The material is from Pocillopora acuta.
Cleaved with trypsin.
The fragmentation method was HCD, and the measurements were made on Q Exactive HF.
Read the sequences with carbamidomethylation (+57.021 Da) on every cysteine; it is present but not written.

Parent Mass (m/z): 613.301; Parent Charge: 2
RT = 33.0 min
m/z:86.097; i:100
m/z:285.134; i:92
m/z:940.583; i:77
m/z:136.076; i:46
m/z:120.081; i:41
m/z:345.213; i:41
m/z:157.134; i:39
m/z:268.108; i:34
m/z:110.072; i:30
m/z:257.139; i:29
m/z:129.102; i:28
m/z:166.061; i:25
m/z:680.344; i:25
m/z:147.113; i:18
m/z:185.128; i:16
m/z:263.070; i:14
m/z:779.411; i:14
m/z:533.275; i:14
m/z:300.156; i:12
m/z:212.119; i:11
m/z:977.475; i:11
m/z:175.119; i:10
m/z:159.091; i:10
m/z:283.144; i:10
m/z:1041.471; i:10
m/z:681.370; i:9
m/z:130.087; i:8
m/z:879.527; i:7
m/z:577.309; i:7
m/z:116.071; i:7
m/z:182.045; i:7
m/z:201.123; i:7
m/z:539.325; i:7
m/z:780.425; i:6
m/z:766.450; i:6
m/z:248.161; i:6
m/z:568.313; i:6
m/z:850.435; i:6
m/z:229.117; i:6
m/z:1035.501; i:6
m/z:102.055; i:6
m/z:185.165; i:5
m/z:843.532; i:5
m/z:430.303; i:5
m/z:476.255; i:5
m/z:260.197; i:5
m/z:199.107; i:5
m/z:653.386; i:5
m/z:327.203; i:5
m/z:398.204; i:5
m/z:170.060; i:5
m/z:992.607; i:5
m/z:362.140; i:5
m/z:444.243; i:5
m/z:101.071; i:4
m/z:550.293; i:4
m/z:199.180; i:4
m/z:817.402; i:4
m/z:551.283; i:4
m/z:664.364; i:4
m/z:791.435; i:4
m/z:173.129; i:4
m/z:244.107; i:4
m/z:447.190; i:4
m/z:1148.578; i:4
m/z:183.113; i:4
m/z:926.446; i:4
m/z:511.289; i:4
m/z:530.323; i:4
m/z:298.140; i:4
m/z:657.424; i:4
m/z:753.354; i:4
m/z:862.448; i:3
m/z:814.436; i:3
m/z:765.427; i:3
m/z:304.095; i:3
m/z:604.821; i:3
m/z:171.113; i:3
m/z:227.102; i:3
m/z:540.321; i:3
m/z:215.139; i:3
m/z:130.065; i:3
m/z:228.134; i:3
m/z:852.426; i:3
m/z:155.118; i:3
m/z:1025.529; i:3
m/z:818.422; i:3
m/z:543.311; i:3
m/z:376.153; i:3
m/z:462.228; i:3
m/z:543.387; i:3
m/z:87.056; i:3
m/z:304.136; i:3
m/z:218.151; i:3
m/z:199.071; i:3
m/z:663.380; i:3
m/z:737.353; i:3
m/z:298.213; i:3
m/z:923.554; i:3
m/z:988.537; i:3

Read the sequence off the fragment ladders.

The precursor has m/z 613.301 and charge 2+, which gives a neutral mass of 1224.587 Da.

Take water plus a proton (19.018) as the start and read the y series from the C-terminus:
y1 147.113: +128.095 = K
y2 248.161: +101.048 = T
y3 345.213: +97.052 = P
y4 476.255: +131.042 = M
y5 533.275: +57.020 = G
y6 680.344: +147.069 = F
y7 779.411: +99.067 = V
y8 926.446: +147.035 = M(+15.99)
y9 1041.471: +115.025 = D
Intact peptide (MH+) less the final y ion: 184.12 = a gap consistent with A + L/I

Beginning at a proton (1.007), read the b ions from the N-terminus:
b2 185.128: +184.121 = a gap consistent with A + L/I
b3 300.156: +115.028 = D
b4 447.190: +147.034 = M(+15.99)

Putting the steps together: <184.121>DM(ox)VFGMPTK. This is not a full sequence.

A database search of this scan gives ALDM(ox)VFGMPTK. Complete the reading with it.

AL weighs 184.121, for the gap of 184.121.
Whole peptide: calculated 1224.588 Da, measured 1224.587.

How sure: secure, 99%
Peak labels: 86.097: imm L/I, 120.081: imm F, 345.213: y3, 157.134: a2, 129.102: y1-H2O, 680.344: y6, 147.113: y1, 185.128: b2, 779.411: y7, 533.275: y5, 300.156: b3, 977.475: y9-CH4SO, 1041.471: y9, 130.087: y1-NH3, 248.161: y2, 476.255: y4, 327.203: y3-H2O, 362.140: int(DM(ox)V), 447.190: b4, 926.446: y8, 862.448: y8-CH4SO, 376.153: int(LDM(ox))
Probably mixed in: FHPSVNLGILK/2 at m/z 612.86, with 260.197: y2, 285.134: b2, 430.303: y4, 543.387: y5, 657.424: y6, 843.532: y8, 940.583: y9